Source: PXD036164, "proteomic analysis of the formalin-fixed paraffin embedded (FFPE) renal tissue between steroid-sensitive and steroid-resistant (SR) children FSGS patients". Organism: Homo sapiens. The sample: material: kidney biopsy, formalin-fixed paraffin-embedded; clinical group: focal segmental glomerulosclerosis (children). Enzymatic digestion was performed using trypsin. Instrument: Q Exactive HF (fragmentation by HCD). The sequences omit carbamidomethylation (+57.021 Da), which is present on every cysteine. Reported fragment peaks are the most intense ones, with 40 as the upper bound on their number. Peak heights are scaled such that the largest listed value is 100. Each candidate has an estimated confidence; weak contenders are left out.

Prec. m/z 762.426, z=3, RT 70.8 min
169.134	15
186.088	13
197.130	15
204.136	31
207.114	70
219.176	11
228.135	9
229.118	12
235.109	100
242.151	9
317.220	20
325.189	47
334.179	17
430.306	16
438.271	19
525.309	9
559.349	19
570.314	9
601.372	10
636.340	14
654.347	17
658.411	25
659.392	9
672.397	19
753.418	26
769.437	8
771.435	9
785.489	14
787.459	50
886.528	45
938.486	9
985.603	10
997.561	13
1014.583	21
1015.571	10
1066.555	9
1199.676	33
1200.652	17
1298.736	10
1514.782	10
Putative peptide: AYVPVQLSEVGQQVEVELLGK
Estimated probability: 99%
PTMs: none
Theoretical neutral mass: 2284.2315 Da
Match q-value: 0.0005
Protein match: Dimethylglycine dehydrogenase, mitochondrial (DMGDH, Q9UI17)
Position in protein: 816-836
Precursor neutral mass: 2284.256 Da
Termini: one end was not made by the enzyme
What each peak is: 169.134 = int VP-CO | 186.088 = int GQ | 197.130 = int VP | 204.136 = y2 | 207.114 = a2 | 228.135 = int VQ | 229.118 = int EV | 235.109 = b2 | 242.151 = int QL | 317.220 = y3 | 325.189 = int PVQ | 334.179 = b3 | 430.306 = y4 | 438.271 = int PVQL | 525.309 = int PVQLS | 559.349 = y5 | 654.347 = int PVQLSE | 658.411 = y6 | 753.418 = b7-H2O | 769.437 = y7-H2O | 771.435 = b7 | 787.459 = y7 | 886.528 = y8 | 997.561 = y9-NH3 | 1014.583 = y9 | 1199.676 = y11 | 1298.736 = y12